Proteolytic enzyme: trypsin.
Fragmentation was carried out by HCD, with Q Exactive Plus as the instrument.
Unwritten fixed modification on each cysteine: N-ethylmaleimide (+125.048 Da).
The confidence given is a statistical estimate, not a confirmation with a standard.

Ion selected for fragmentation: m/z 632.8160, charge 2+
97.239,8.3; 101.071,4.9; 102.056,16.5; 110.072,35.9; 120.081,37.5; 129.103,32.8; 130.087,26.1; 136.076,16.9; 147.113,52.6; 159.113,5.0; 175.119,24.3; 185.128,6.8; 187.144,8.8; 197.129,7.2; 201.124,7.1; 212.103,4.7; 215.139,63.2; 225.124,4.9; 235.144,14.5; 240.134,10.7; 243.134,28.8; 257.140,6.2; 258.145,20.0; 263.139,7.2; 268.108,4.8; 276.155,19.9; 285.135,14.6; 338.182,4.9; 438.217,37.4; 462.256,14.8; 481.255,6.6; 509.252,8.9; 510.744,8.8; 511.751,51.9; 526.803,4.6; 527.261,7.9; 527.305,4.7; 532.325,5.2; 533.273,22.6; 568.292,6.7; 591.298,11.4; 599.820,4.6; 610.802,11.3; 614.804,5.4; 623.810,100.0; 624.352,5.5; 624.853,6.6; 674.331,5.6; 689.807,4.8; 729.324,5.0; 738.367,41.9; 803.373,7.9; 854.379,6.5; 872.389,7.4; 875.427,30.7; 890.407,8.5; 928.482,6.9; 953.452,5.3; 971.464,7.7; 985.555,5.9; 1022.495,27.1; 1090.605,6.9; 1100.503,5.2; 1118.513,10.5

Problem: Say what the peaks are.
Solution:
ion	m/z
a(1)	102.056
immonium H	110.072
immonium F	120.081
y(1)-H2O	129.103
y(1)-NH3	130.087
y(1)	147.113
a(2)	215.139
b(2)-H2O	225.124
b(2)	243.134
int. FH-CO	257.140
y(2)-H2O	258.145
y(2)	276.155
int. FH	285.135
y(7)^2	438.217
y(4)	462.256
b(4)-H2O	509.252
y(8)^2	511.751
b(4)	527.261
y(9)^2	568.292
y(5)	591.298
prec-H2O^2	623.810
b(5)	674.331
y(6)	738.367
b(6)	803.373
b(7)-H2O	872.389
y(7)	875.427
b(7)	890.407
b(8)-H2O	971.464
y(8)	1022.495
b(9)-H2O	1100.503
b(9)	1118.513

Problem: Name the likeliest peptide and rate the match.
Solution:
1. EIFHFESVEK (confident)

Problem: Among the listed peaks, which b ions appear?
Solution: b2, b4, b5, b6, b7 and b9.

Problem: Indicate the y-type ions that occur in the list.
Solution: y1, y2, y4, y5, y6, y7, y8 and y9.

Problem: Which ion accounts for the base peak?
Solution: That's prec-H2O^2 at m/z 623.810, in other words the whole peptide after loss of water.

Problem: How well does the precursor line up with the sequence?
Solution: Referenced to the computed m/z of 632.8141, the error is +3.1 ppm.